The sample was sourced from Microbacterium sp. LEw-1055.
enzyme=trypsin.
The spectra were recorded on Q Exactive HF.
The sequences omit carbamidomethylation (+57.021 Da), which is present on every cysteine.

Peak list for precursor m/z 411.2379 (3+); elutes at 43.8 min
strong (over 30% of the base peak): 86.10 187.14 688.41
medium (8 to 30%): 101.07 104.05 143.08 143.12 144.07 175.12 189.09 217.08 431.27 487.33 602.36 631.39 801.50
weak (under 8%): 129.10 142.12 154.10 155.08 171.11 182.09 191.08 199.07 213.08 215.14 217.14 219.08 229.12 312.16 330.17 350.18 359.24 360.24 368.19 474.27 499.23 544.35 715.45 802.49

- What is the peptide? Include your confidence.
  #1 TLDTLGSLAGKR (confidence 99%)

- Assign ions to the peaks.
  175.12 (y(1)+); 360.24 (y(3)+); 431.27 (y(4)+); 544.35 (y(5)+); 631.39 (y(6)+); 688.41 (y(7)+); 801.50 (y(8)+); 215.14 (b(2)+); 330.17 (b(3)+); 312.16 (b(3)-H2O+); 187.14 (a(2)+); 143.12 (LG-CO internal); 171.11 (LG internal); 189.09 (DT-CO internal); 199.07 (DT-H2O internal); 217.08 (DT internal); 229.12 (LD internal); 86.10 (immonium L/I)